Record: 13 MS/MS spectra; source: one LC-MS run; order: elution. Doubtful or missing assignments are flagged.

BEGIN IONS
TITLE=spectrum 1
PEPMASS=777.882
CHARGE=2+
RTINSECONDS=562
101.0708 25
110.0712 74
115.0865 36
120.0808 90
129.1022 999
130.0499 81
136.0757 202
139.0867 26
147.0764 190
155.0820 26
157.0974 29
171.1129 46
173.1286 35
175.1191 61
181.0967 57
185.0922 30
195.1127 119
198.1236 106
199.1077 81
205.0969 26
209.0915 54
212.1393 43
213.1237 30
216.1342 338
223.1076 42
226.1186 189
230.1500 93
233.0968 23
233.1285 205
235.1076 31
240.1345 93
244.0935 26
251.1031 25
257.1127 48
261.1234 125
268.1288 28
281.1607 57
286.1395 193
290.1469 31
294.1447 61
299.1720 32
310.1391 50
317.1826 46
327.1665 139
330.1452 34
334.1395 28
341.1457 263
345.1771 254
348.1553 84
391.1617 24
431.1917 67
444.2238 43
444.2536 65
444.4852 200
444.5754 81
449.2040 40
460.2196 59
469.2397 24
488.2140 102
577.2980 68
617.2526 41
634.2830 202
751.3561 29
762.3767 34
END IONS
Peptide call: SKEPYSTKPQDFQ, very strong, 99%
Fragment annotation: {"101.07": "imm(Q)", "120.08": "imm(F)", "130.05": "y1-NH3", "136.08": "imm(Y)", "147.08": "y1", "198.12": "b2-H2O", "199.11": "b2-NH3", "216.13": "b2", "294.14": "y2", "317.18": "a3", "327.17": "b3-H2O", "330.15": "int(PYS-H2O)", "341.15": "int(PQD)", "345.18": "b3", "348.16": "int(PYS)", "391.16": "y3-H2O", "449.20": "int(PYST)", "469.24": "int(KPQD)", "488.21": "int(PQDF)", "577.30": "int(PYSTK)", "617.25": "y5-NH3", "634.28": "y5", "762.38": "y6"}

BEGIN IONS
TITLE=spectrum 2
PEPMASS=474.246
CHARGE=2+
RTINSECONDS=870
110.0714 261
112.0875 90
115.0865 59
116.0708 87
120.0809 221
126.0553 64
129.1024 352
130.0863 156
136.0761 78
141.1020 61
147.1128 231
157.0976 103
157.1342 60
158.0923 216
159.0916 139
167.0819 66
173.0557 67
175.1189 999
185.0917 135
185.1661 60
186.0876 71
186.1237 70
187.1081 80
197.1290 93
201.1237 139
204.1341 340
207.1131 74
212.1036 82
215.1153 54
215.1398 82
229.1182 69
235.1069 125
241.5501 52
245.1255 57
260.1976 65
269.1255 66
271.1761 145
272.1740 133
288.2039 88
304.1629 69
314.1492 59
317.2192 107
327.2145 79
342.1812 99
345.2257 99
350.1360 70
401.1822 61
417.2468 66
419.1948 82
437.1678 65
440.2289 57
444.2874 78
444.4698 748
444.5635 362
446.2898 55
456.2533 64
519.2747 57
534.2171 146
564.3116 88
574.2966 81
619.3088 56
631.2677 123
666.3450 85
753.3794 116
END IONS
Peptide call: PPSFSDLGK, very strong, 99%
Fragment annotation: {"120.08": "imm(F)", "129.10": "y1-H2O", "130.09": "y1-NH3", "147.11": "y1", "186.12": "y2-H2O", "187.11": "y2-NH3", "204.13": "y2", "317.22": "y3", "519.27": "y5", "631.27": "b6", "666.35": "y6", "753.38": "y7"}

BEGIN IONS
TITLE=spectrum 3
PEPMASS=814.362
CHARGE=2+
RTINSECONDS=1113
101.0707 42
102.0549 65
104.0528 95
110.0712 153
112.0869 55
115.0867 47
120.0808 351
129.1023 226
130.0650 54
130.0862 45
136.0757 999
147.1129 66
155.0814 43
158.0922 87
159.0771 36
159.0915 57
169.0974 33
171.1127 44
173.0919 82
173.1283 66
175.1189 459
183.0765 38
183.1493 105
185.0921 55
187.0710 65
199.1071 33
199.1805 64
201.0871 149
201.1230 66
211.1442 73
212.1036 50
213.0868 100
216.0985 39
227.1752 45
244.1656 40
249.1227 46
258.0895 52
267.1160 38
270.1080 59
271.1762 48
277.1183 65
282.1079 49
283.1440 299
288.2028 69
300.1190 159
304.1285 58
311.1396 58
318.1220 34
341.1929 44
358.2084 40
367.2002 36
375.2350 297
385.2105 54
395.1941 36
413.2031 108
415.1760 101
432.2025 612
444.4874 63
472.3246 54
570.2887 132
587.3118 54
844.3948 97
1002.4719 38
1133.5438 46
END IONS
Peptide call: unidentified

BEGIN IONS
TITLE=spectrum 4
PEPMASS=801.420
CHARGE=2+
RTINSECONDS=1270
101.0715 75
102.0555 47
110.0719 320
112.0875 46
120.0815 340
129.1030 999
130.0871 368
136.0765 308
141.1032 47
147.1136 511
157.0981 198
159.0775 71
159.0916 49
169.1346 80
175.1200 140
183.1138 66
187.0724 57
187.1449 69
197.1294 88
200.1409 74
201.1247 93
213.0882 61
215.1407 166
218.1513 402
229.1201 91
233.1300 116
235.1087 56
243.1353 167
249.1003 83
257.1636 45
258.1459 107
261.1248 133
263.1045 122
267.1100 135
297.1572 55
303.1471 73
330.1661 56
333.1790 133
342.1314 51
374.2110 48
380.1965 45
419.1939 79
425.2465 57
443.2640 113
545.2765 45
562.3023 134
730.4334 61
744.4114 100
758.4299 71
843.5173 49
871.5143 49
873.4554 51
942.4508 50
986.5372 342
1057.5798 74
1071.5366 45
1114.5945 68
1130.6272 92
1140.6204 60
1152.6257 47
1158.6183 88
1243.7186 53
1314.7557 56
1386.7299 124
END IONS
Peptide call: GVFDIKPDEASPAQK, moderate, 75%; another sequence or form, very weak, 25%
Fragment annotation: {"101.07": "imm(Q)", "102.06": "imm(E)", "120.08": "imm(F)", "129.10": "a2", "130.09": "y1-NH3", "147.11": "y1", "157.10": "b2", "257.16": "y2-H2O", "258.15": "y2-NH3", "297.16": "int(PAQ)", "342.13": "int(PDE)", "419.19": "b4", "443.26": "y4", "942.45": "y9"}

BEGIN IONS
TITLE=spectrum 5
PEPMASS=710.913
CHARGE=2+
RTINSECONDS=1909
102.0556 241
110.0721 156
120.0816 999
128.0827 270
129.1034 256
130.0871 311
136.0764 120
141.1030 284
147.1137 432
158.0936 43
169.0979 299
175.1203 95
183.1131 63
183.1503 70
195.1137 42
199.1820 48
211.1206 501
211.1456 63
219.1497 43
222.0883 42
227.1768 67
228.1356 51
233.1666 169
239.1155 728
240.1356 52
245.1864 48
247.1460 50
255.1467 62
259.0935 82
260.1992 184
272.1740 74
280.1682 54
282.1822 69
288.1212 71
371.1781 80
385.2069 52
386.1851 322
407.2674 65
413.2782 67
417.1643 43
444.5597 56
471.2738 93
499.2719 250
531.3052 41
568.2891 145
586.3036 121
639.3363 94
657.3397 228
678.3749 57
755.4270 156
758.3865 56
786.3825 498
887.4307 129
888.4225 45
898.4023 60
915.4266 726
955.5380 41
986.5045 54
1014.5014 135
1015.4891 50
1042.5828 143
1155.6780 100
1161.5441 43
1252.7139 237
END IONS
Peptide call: APPLSSLPIC(+57.02)IPR, strong, 90%
Fragment annotation: {"141.10": "a2", "158.09": "y1-NH3", "169.10": "b2", "175.12": "y1", "255.15": "y2-NH3", "272.17": "y2", "755.43": "y6", "955.54": "y8", "1042.58": "y9", "1252.71": "y11"}

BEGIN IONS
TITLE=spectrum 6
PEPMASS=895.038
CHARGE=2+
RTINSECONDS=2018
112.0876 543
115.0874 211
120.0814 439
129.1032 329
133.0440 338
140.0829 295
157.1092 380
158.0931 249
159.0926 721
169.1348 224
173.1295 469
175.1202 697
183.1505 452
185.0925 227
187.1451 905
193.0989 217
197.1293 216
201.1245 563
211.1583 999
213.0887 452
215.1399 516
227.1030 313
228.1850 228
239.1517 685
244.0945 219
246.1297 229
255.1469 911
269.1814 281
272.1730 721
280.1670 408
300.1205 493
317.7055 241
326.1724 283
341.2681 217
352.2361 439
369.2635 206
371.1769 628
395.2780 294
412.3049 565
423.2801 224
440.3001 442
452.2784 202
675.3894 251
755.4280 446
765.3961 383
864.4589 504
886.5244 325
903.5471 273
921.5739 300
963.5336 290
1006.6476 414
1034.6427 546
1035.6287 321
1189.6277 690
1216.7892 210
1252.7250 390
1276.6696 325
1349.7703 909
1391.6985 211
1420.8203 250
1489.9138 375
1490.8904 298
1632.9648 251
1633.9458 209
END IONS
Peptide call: RVLAPPLSSLPIC(+57.02)IPR, strong, 90%
Fragment annotation: {"112.09": "imm(R-NH3)", "133.04": "imm(C(cam))", "157.11": "y1-H2O", "158.09": "y1-NH3", "175.12": "y1", "228.19": "a2", "239.15": "b2-NH3", "255.15": "y2-NH3", "272.17": "y2", "341.27": "a3", "352.24": "b3-NH3", "369.26": "b3", "371.18": "int(PIC(+57.02))", "412.30": "a4", "440.30": "b4", "452.28": "b9-H2O^2", "675.39": "y12^2", "755.43": "y6", "886.52": "precursor-NH3^2", "903.55": "b9-H2O", "1006.65": "a10", "1034.64": "b10", "1252.73": "y11", "1349.77": "y12", "1420.82": "y13", "1632.96": "y15"}

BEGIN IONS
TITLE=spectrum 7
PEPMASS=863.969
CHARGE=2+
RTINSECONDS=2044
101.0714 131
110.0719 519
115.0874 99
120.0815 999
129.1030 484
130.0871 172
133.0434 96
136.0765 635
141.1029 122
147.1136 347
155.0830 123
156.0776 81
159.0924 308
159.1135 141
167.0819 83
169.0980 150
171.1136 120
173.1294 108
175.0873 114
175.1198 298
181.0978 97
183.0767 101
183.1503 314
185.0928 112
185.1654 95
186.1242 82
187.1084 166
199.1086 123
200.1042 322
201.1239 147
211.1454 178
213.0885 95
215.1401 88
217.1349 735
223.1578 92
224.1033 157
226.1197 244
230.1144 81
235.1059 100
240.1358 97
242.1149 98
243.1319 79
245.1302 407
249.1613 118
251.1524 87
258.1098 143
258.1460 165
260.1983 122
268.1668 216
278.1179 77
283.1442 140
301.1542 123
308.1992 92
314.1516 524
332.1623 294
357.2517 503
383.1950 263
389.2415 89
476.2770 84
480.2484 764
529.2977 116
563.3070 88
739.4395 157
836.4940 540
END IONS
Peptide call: GSPFSVSVEPPIGDPLK via the M+1 peak, strong, 85%; another sequence or form, very weak, 15%
Fragment annotation: {"120.08": "imm(F)", "129.10": "y1-H2O", "130.09": "y1-NH3", "147.11": "y1", "224.10": "b3-H2O", "242.11": "b3", "260.20": "y2", "268.17": "int(PIG)", "308.20": "int(PPI)", "314.15": "int(SPF-H2O)", "332.16": "int(SPF)", "357.25": "y3", "383.20": "int(PIGD)", "480.25": "int(PPIGD)", "529.30": "y5", "739.44": "y7", "836.49": "y8"}

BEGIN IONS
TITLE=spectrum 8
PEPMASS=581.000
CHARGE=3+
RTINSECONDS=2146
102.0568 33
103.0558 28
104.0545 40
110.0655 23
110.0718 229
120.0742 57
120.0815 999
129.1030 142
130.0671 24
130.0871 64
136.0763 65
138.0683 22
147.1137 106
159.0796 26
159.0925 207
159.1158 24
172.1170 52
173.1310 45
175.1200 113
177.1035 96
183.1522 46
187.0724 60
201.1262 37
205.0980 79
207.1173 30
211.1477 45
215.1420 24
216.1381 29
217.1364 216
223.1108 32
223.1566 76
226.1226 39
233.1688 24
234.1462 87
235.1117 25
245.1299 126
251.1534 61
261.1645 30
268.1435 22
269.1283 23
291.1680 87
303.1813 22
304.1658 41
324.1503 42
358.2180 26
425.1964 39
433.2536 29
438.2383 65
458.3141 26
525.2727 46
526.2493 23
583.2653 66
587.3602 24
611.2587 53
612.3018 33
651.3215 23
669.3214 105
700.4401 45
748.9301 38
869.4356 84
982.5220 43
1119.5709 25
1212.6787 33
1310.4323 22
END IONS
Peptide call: MIQRPQTWLEGLIR, moderate, 75%; another sequence or form, very weak, 25%
Fragment annotation: {"102.06": "imm(E)", "104.05": "imm(M)", "159.09": "imm(W)", "175.12": "y1", "217.14": "a2", "245.13": "b2", "458.31": "y4", "587.36": "y5", "700.44": "y6", "748.93": "y12^2", "1212.68": "y10"}

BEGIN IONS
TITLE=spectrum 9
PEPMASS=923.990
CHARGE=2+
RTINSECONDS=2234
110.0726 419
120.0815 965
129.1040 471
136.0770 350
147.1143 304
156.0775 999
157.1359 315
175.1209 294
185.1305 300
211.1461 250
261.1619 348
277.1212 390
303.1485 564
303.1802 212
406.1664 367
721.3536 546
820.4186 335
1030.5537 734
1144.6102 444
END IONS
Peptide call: ALFEELNPLVSTTEQR, strong, 90%
Fragment annotation: {"120.08": "imm(F)", "157.14": "a2", "175.12": "y1", "185.13": "b2", "211.15": "int(PL)", "261.16": "int(LF)", "277.12": "int(FE)", "303.18": "y2", "406.17": "int(FEE)", "721.35": "y6", "820.42": "y7", "1030.55": "y9", "1144.61": "y10"}

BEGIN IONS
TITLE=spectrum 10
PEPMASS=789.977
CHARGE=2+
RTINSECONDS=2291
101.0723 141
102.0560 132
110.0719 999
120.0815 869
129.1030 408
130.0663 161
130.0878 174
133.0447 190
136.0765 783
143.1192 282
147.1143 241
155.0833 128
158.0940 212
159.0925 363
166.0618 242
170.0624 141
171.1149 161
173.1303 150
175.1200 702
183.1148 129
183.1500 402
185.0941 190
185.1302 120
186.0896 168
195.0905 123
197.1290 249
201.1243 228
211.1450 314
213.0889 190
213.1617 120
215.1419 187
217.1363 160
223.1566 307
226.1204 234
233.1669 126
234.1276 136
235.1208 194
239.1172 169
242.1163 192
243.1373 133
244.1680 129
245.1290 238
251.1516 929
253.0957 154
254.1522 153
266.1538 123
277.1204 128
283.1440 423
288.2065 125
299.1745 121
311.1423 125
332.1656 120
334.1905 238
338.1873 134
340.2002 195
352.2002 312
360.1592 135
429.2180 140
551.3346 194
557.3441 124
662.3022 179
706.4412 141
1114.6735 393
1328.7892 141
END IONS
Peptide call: LHTLPFSLLPVVSR, moderate, 70%; another sequence or form, very weak, 30%
Fragment annotation: {"110.07": "imm(H)", "120.08": "imm(F)", "158.09": "y1-NH3", "175.12": "y1", "223.16": "a2", "245.13": "y2-NH3", "251.15": "b2", "334.19": "b3-H2O", "352.20": "b3", "551.33": "b10-H2O^2", "557.34": "y5", "1114.67": "y10"}

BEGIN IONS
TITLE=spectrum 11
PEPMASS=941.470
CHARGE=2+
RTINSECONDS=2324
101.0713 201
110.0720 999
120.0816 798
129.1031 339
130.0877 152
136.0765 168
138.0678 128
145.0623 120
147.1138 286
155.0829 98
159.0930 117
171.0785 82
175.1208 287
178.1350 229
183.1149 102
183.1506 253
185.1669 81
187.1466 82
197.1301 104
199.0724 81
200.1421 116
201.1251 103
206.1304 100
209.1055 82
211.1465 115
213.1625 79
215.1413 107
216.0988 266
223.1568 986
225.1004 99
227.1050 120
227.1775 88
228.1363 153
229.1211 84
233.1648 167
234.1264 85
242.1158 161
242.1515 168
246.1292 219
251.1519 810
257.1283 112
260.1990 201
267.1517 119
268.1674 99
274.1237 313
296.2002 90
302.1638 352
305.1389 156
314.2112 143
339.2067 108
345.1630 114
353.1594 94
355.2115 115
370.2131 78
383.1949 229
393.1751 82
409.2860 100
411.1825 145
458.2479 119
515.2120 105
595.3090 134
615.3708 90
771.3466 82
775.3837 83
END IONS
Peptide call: not identified

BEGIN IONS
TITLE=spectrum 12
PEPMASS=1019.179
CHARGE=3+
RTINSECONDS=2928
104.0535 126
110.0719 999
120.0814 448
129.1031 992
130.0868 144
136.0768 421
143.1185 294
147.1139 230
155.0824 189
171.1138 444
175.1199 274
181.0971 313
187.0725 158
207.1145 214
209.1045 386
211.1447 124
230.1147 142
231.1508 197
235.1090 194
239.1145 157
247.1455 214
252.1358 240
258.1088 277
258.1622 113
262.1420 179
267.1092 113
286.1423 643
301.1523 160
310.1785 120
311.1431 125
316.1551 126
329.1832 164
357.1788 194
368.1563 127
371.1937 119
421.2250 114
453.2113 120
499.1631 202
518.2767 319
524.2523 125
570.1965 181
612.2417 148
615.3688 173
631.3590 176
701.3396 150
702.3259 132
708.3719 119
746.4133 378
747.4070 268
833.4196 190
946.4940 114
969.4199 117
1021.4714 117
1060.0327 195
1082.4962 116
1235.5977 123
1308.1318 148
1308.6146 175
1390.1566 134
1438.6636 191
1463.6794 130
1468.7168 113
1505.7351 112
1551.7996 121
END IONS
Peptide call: KFYGPMPDELRDVEIIEC(+57.02)DMPLVMR via the M+2 peak, strong, 90%
Fragment annotation: {"104.05": "imm(M)", "120.08": "imm(F)", "136.08": "imm(Y)", "175.12": "y1", "258.16": "b2-H2O", "421.23": "b3-H2O", "615.37": "y5", "746.41": "y6", "1021.47": "y8", "1308.13": "y22^2", "1505.74": "y12"}

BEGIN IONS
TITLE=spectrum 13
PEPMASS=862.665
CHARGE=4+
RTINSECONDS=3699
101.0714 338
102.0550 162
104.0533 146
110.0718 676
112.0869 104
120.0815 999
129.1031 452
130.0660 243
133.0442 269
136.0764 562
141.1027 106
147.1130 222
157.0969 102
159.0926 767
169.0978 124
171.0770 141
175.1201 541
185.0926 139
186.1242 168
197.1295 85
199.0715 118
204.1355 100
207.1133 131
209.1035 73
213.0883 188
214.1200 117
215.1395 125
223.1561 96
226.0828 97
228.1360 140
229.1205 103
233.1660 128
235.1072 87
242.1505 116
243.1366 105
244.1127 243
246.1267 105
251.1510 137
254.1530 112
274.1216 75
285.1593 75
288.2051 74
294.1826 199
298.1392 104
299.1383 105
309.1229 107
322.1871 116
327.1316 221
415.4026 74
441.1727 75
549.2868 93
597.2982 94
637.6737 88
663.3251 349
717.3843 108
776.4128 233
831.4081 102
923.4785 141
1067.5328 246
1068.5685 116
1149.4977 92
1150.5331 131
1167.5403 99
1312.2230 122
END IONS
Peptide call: ESQNESQQTSPDNLAHIVEC(+57.02)IGSFLNTC(+57.02)IR, weak, 60%; another sequence or form, weak, 40%
Fragment annotation: {"101.07": "imm(Q)", "102.06": "a1", "110.07": "imm(H)", "112.09": "imm(R-NH3)", "120.08": "imm(F)", "133.04": "imm(C(cam))", "175.12": "y1", "199.07": "b2-H2O", "288.21": "y2", "322.19": "int(LAH)", "327.13": "b3-H2O", "441.17": "b4-H2O", "549.29": "y4", "663.33": "y5", "776.41": "y6", "923.48": "y7", "1067.53": "y9"}

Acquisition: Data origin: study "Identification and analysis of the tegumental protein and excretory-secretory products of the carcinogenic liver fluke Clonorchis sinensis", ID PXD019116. Species in the dataset: Rattus norvegicus and Clonorchis sinensis. Proteome characterisation of adult Clonorchis sinensis liver flukes, a carcinogenic parasite, to find excretory-secretory products, tegument proteins and outer surface proteins. Three fractions were each analysed once: 6-h culture supernatant, sequentially extracted tegument, and surface-biotinylated proteins purified by streptavidin. Digestion: trypsin. These spectra were measured on LTQ Orbitrap Elite.